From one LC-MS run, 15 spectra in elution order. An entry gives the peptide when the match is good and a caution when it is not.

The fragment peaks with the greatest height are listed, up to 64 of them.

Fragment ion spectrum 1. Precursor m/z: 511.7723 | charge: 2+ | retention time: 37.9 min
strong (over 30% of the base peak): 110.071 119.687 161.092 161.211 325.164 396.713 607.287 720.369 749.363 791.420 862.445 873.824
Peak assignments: y2+ +AA = 161.092; b7+ = 720.369; b8+ +A = 791.420; b9+ +A = 862.445; Imm-H = 110.071
Assignment: LAQQHAAAAAA
Estimated confidence: 0.65

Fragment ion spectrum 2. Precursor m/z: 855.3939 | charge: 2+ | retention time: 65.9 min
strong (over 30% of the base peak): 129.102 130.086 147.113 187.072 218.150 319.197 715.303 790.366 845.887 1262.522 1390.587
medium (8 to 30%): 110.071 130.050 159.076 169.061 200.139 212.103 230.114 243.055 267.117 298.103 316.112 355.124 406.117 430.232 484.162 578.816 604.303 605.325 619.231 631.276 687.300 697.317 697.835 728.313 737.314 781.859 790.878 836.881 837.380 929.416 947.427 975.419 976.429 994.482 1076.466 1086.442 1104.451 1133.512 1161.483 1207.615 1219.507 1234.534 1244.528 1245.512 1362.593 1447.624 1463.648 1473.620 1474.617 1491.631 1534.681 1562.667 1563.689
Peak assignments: no ion series assigned
Assignment: unknown

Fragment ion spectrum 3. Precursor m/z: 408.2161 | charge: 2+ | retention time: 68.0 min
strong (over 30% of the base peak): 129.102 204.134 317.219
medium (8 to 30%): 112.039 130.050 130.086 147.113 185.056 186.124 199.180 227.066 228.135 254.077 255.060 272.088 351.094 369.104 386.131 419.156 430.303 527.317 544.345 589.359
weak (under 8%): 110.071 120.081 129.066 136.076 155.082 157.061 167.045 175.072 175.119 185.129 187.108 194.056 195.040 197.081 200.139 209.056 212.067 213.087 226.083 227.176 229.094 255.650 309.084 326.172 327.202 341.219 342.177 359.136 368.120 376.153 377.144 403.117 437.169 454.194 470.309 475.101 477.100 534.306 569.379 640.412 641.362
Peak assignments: y1+ +K = 147.113; y2+ +G = 204.134; y3+ +L = 317.219; y4+ +L = 430.303; y5+ +N = 544.345; b2+ +[+42.0106]-DN = 272.088; b3+ +N = 386.131; y1-H2O+ = 129.102; y1-NH3+ = 130.086; y2-H2O+ = 186.124; y2-NH3+ = 187.108; y5-NH3+ = 527.317; y6-NH3+ = 641.362; b2-H2O+ = 254.077; b2-NH3+ = 255.060; b3-H2O+ = 368.120; b3-NH3+ = 369.104; a1+ = 130.050; internal-LL-CO = 199.180; internal-NL-CO = 200.139; internal-LL = 227.176; internal-NL = 228.135; internal-NN = 229.094; internal-NLL = 341.219; internal-NNL = 342.177
Assignment: [+42.0106]-DNNLLGK
Estimated confidence: 0.85

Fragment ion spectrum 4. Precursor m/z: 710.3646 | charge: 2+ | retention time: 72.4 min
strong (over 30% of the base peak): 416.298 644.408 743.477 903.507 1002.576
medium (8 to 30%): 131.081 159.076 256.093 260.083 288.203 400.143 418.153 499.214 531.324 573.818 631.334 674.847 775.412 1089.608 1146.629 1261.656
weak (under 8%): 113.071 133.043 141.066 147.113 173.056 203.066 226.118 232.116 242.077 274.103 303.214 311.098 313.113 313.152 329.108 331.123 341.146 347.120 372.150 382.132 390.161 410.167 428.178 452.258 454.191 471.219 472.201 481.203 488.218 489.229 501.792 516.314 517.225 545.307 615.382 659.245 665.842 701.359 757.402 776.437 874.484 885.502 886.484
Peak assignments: y1+ +K = 147.113; y2+ +R = 303.214; y3+ +L = 416.298; y4+ +D = 531.324; y5+ +L = 644.408; y6+ +V = 743.477; y7+ +C[+57.0215] = 903.507; y7++ = 452.258; y8+ +V = 1002.576; y8++ = 501.792; y9+ +S = 1089.608; y9++ = 545.307; y10+ +G = 1146.629; y10++ = 573.818; y11+ +D = 1261.656; y11++ = 631.334; y12++ +S = 674.847; b2+ +AS = 159.076; b3+ +D = 274.103; b4+ +G = 331.123; b5+ +S = 418.153; b6+ +V = 517.225; y7-H2O+ = 885.502; y7-NH3+ = 886.484; y12-H2O++ = 665.842; b2-H2O+ = 141.066; b3-H2O+ = 256.093; b4-H2O+ = 313.113; b5-H2O+ = 400.143; b6-H2O+ = 499.214; b7-H2O+ = 659.245; a2+ = 131.081; a5+ = 390.161; a6+ = 489.229; precursor-H2O++ = 701.359; internal-DG = 173.056; internal-SD = 203.066; internal-SDGS = 347.120; internal-C[+57.0215]VLD = 488.218; Imm-C(cam) = 133.043
Assignment: ASDGSVC[+57.0215]VLDLRK
Estimated confidence: 0.99

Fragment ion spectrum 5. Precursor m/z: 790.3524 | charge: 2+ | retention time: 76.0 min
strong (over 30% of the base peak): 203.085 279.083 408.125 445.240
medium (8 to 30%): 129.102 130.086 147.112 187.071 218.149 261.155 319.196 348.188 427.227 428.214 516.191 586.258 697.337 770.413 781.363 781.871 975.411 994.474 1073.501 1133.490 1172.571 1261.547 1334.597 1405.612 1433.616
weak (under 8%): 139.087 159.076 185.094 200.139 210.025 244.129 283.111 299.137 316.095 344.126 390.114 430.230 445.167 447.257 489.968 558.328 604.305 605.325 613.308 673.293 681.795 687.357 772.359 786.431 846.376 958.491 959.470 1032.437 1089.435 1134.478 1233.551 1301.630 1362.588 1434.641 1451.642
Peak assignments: y1+ +K = 147.112; y2+ +N = 261.155; y3+ +S = 348.188; y4+ +P = 445.240; y5+ +I = 558.328; y6+ +E = 687.357; y7+ +V = 786.431; y9+ +GD = 958.491; y10+ +D = 1073.501; y11+ +V = 1172.571; y12+ +E = 1301.630; b2+ +M[+15.9949]M = 279.083; b3+ +E = 408.125; b13+ = 1433.616; y1-H2O+ = 129.102; y1-NH3+ = 130.086; y2-NH3+ = 244.129; y4-H2O+ = 427.227; y4-NH3+ = 428.214; b3-CH4SO+ = 344.126; b3-H2O+ = 390.114; precursor-H2O++ = 781.363; internal-PSN = 299.137; precursor-H2O++ M+1 = 781.871
Assignment: M[+15.9949]MEVDGDVEIPSNK
Estimated confidence: 0.55
Runners-up: MM[+15.9949]EVDGDVEIPSNK, 0.40
Too few site-determining ions to place the modification firmly.

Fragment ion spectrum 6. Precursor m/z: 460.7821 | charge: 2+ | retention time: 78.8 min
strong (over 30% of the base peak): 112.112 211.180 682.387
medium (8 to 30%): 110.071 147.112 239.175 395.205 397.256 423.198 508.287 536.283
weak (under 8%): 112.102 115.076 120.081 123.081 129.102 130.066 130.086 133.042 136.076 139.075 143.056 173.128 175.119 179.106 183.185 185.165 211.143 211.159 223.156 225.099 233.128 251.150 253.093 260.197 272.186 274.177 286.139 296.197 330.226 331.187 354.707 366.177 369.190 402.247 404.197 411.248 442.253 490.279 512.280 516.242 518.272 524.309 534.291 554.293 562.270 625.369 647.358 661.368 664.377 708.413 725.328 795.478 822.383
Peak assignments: y1+ +K = 147.112; y2+ +I = 260.197; y3+ +H = 397.256; y4+ +D = 512.280; y5+ +I = 625.369; y6+ +G = 682.387; y7+ +I = 795.478; b2+ +[+26.0157]-VI = 239.175; b3+ +G = 296.197; b5+ +ID = 524.309; b6+ +H = 661.368; b6++ = 331.187; y1-H2O+ = 129.102; y1-NH3+ = 130.086; y6-H2O+ = 664.377; a2+ = 211.180; internal-HI-CO = 223.156; internal-DH-CO = 225.099; internal-HI = 251.150; internal-DH = 253.093; internal-GID = 286.139; internal-IDH = 366.177; internal-GIDH = 423.198; Imm-H = 110.071
Assignment: [+26.0157]-VIGIDHIK
Estimated confidence: 0.80

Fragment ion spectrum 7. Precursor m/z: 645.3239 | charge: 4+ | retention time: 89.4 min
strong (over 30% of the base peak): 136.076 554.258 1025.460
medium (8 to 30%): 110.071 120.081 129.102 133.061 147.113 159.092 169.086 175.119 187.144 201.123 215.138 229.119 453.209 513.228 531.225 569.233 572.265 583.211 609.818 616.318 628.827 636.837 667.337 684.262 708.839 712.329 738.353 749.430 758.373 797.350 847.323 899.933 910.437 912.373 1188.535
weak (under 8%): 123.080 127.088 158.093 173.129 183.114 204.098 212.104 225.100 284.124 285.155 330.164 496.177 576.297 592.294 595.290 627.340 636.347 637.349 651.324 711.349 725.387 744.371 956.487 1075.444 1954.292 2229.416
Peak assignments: no ion series assigned
Assignment: not identified

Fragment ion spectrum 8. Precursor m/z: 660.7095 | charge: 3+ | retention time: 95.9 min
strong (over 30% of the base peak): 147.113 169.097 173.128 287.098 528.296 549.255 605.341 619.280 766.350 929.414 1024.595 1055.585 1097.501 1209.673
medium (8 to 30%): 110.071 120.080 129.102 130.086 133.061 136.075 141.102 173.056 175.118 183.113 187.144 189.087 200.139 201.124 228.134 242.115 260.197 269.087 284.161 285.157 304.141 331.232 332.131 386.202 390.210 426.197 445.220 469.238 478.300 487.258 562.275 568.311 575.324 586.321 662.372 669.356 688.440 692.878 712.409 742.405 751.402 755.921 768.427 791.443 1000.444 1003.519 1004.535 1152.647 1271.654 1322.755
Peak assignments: y1+ +R = 175.118; y8+ = 1055.585; y8++ = 528.296; y10+ +TD = 1271.654; y11++ +I = 692.878; y12++ +V = 742.405
Assignment: LGVQVVITDPEK[+57.0215]LDQIR
Estimated confidence: 0.20
Runners-up: LGVQVVITDPEKLD[+57.0215]QIR, 0.10; LGVQVVITDPE[+57.0215]KLDQIR, 0.10
Too few site-determining ions to place the modification firmly.

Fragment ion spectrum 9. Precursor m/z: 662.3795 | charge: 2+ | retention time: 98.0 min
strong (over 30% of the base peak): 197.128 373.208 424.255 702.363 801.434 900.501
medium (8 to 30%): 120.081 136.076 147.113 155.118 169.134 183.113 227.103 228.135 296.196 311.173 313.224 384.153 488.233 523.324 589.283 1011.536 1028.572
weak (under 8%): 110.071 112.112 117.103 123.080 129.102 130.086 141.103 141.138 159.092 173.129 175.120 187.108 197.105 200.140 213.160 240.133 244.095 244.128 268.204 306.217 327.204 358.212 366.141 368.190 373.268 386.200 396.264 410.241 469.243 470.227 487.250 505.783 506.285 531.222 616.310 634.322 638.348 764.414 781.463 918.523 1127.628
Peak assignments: y1+ +K = 147.113; y3+ +PE = 373.208; y4+ +D = 488.233; y5+ +T = 589.283; y6+ +I = 702.363; y7+ +V = 801.434; y8+ +V = 900.501; y10+ +VQ = 1127.628; b2+ +[+26.0157]-LG = 197.128; b3+ +V = 296.196; b4+ +Q = 424.255; b5+ +V = 523.324; y1-H2O+ = 129.102; y1-NH3+ = 130.086; y4-H2O+ = 470.227; y9-NH3+ = 1011.536; y9-H2O++ = 505.783; a1+ = 112.112; a2+ = 169.134; a3+ = 268.204; internal-VQ-CO = 200.140; internal-VI = 213.160; internal-PE = 227.103; internal-VQ = 228.135; internal-VQV = 327.204; y9-H2O++ M+1 = 506.285
Assignment: [+26.0157]-LGVQVVITDPEK
Estimated confidence: 0.90

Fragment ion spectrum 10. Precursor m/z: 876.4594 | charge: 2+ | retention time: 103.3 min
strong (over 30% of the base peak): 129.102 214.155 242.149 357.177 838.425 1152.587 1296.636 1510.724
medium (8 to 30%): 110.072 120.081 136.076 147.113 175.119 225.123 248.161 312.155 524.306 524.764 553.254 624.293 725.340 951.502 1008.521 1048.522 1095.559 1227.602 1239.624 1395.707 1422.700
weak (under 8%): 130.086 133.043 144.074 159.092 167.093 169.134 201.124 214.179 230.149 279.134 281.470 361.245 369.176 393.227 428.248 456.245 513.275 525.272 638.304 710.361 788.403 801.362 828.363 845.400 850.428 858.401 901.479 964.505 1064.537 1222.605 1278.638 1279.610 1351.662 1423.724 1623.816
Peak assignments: y1+ +K = 147.113; y2+ +T = 248.161; y3+ +L = 361.245; y4+ +Y = 524.306; y6+ +YY = 850.428; y9+ +C[+57.0215]VL = 1222.605; y10+ +E = 1351.662; y11+ +A = 1422.700; b2+ +KT = 230.149; b7+ = 788.403; b8+ +L = 901.479; b9+ +Y = 1064.537; b10+ +Y = 1227.602; y1-H2O+ = 129.102; y1-NH3+ = 130.086; Imm-C(cam) = 133.043; Imm-Y = 136.076
Assignment: KTVAEC[+57.0215]VLYYYLTK selected as M+1
Estimated confidence: 0.90

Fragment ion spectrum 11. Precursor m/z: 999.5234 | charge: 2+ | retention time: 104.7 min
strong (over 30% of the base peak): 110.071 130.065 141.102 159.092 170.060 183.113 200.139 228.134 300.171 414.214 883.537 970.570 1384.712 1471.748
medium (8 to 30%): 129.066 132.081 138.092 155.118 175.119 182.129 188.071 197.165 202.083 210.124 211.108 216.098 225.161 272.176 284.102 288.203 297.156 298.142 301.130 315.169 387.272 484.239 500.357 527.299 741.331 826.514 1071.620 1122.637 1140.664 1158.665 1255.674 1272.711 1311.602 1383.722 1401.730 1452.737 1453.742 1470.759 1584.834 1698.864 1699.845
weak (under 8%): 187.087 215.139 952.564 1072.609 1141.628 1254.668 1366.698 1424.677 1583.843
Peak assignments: no ion series assigned
Assignment: unidentified

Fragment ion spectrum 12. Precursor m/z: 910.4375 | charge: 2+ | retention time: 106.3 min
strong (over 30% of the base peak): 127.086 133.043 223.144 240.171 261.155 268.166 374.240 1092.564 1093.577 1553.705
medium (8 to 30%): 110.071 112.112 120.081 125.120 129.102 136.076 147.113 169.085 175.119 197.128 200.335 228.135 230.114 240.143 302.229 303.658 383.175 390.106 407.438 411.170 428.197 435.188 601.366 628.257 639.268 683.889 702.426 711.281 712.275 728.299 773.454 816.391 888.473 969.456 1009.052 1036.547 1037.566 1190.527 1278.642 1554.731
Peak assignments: y1+ +K = 147.113; y2+ +N = 261.155; y3+ +L = 374.240; y5+ +NI = 601.366; y6+ +T = 702.426; y7+ +A = 773.454; y8+ +D = 888.473; y10+ +GF = 1092.564; b2+ +[+26.0157]-QL = 268.166; b3+ +C[+57.0215] = 428.197; b6+ +DNA = 728.299; y1-H2O+ = 129.102; b3-NH3+ = 411.170; b5-H2O+ = 639.268; b6-NH3+ = 711.281; a1+ = 127.086; a2+ = 240.171; internal-NI = 228.135; internal-C[+57.0215]DN = 390.106; internal-FDAT = 435.188; Imm-F = 120.081; Imm-C(cam) = 133.043
Assignment: [+26.0157]-QLC[+57.0215]DNAGFDATNILNK
Estimated confidence: 0.85

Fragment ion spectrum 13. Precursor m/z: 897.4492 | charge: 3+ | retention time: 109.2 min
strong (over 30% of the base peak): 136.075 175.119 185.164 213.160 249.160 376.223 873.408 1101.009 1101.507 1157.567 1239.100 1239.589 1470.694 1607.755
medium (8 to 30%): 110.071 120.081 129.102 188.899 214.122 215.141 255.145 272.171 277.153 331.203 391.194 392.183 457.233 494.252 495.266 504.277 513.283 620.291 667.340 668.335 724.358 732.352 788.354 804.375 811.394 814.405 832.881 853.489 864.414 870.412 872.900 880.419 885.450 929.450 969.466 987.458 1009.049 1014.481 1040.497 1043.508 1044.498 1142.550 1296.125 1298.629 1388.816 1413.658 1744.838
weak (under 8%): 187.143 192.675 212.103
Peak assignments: y1+ +R = 175.119; y3+ +TD = 391.194; y4+ +L = 504.277; y5+ +Y = 667.340; y6+ +F = 814.405; y7+ +A = 885.450; y8+ +E = 1014.481; y9+ +Q = 1142.550; y11+ +GV = 1298.629; y12+ +D = 1413.658; y13+ +G = 1470.694; y14+ +H = 1607.755; y14++ = 804.375; y15+ +H = 1744.838; y15++ = 872.900; y16++ +I = 929.450; y18++ +ID = 1043.508; y19++ +D = 1101.009; y20++ +I = 1157.567; y21++ +Y = 1239.100; b2+ +VL = 213.160; b3+ +Y = 376.223; a2+ = 185.164; internal-LT-CO = 187.143; internal-LT = 215.141; internal-LY-CO = 249.160; internal-LY = 277.153; internal-YID = 392.183; internal-IDID = 457.233; Imm-H = 110.071; Imm-F = 120.081; Imm-Y = 136.075; y15++ M+1 = 873.408; y19++ M+1 = 1101.507
Assignment: VLYIDIDIHHGDGVQEAFYLTDR selected as M+1
Estimated confidence: 0.99

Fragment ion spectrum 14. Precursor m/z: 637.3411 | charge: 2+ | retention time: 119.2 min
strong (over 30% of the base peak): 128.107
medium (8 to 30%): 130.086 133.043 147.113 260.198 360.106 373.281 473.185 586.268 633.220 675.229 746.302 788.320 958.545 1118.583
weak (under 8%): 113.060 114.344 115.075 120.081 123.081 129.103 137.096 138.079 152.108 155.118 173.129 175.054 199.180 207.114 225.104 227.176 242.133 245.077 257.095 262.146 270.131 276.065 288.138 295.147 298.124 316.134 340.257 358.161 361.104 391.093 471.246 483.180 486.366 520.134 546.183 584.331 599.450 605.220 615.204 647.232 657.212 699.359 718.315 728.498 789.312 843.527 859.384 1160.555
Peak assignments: y1+ +K = 147.113; y2+ +I = 260.198; y3+ +L = 373.281; y4+ +I = 486.366; y5+ +L = 599.450; y6+ +E = 728.498; y7+ +D = 843.527; y8+ +D = 958.545; y9+ +C[+57.0215] = 1118.583; b2+ +[+42.0106]-IC[+57.0215] = 316.134; b4+ +DD = 546.183; b5+ +E = 675.229; b6+ +L = 788.320; y1-H2O+ = 129.103; y1-NH3+ = 130.086; b2-H2O+ = 298.124; b5-H2O+ = 657.212; a1+ = 128.107; a2+ = 288.138; a5+ = 647.232; internal-LI-CO = 199.180; internal-LI = 227.176; internal-DE = 245.077; internal-C[+57.0215]D = 276.065; internal-DEL = 358.161; internal-DDE = 360.106; internal-C[+57.0215]DD = 391.093; internal-DELI = 471.246; internal-DDEL = 473.185; internal-C[+57.0215]DDE = 520.134; Imm-C(cam) = 133.043
Assignment: [+42.0106]-IC[+57.0215]DDELILIK
Estimated confidence: 0.85

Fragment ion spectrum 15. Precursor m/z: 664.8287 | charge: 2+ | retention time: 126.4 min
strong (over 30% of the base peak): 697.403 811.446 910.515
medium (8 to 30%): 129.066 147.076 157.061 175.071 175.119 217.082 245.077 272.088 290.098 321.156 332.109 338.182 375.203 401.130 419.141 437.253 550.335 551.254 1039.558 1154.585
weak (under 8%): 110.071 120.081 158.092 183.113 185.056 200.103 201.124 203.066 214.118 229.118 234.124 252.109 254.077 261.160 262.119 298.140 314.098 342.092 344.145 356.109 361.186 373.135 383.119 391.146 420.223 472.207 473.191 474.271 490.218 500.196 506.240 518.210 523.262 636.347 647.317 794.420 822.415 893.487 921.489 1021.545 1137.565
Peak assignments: y1+ +R = 175.119; y2+ +Y = 338.182; y3+ +V = 437.253; y4+ +L = 550.335; y5+ +F = 697.403; y6+ +N = 811.446; y7+ +V = 910.515; y8+ +E = 1039.558; y9+ +D = 1154.585; b2+ +SS = 175.071; b3+ +D = 290.098; b4+ +E = 419.141; b5+ +V = 518.210; y1-NH3+ = 158.092; y2-NH3+ = 321.156; y3-NH3+ = 420.223; y6-NH3+ = 794.420; y7-NH3+ = 893.487; y8-H2O+ = 1021.545; y9-NH3+ = 1137.565; b2-H2O+ = 157.061; b3-H2O+ = 272.088; b4-H2O+ = 401.130; b5-H2O+ = 500.196; a2+ = 147.076; a4+ = 391.146; a5+ = 490.218; internal-SD-H2O = 185.056; internal-EV-CO = 201.124; internal-SD = 203.066; internal-VN = 214.118; internal-DE-CO = 217.082; internal-EV = 229.118; internal-NF-CO = 234.124; internal-DE = 245.077; internal-FL = 261.160; internal-NF = 262.119; internal-SDE-H2O = 314.098; internal-SDE = 332.109; internal-DEV = 344.145; internal-VNF = 361.186; internal-NFL = 375.203; internal-VNFL = 474.271; Imm-F = 120.081
Assignment: SSDEVNFLVYR
Estimated confidence: 0.99

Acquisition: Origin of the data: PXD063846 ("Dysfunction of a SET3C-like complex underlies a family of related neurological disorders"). The material is from Mus musculus. Immunoprecipitation of tagged baits from transfected human 293 cells; in-gel or FASP trypsin digestion; nanoLC on 50 cm EASY-Spray C18 column, 190 min gradient; Orbitrap Fusion Lumos DDA or Orbitrap Exploris 480 DIA; MaxQuant. Proteolysis was carried out with trypsin. The fragments were produced by HCD.